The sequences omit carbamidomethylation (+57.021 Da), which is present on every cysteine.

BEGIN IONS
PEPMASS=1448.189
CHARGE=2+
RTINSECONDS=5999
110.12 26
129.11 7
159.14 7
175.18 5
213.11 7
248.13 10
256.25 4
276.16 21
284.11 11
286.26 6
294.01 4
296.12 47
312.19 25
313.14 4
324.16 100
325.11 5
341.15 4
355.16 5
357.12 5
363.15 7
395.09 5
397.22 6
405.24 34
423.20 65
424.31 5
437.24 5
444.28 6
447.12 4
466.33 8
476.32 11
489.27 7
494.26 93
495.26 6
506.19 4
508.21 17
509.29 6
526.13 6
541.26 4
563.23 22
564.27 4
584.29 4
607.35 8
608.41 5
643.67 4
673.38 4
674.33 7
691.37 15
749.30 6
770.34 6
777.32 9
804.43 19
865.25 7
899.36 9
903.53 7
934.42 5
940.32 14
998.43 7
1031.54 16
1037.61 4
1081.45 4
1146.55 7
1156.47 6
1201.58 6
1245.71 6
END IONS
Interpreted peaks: [(324.16, "b2"), (494.26, "b4"), (423.20, "b3"), (296.12, "a2"), (405.24, "b3-H2O"), (563.23, "y5"), (804.43, "y7"), (1031.54, "y9"), (691.37, "y6"), (940.32, "b7"), (476.32, "y4"), (248.13, "y2"), (777.32, "b6"), (466.33, "a4"), (363.15, "y3"), (1146.55, "y10"), (159.14, "immonium W"), (903.53, "y8"), (674.33, "y6-NH3"), (129.11, "y1-H2O"), (495.26, "b4 isotope"), (1156.47, "b9"), (1245.71, "y11"), (749.30, "a6"), (424.31, "b3 isotope"), (395.09, "a3"), (673.38, "y6-H2O"), (564.27, "y5 isotope")]
Peptide call: HWVAPWYSESDYEVDKVIQSLDTK 0.99
Molecular formula: C133H191N31O42 | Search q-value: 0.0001 | Protein match: Putative major capsid protein (SPN3US_0075, G5DEG8) | Measured neutral mass: 2894.363 Da

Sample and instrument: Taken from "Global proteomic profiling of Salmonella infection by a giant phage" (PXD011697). Species sampled: Salmonella phage SPN3US. Conditions of this sample: material: cells; medium: M9CA medium with glucose. Proteolytic enzyme: trypsin. Data were collected on Orbitrap Fusion Lumos. Expect fragment mass errors of up to 0.5 m/z.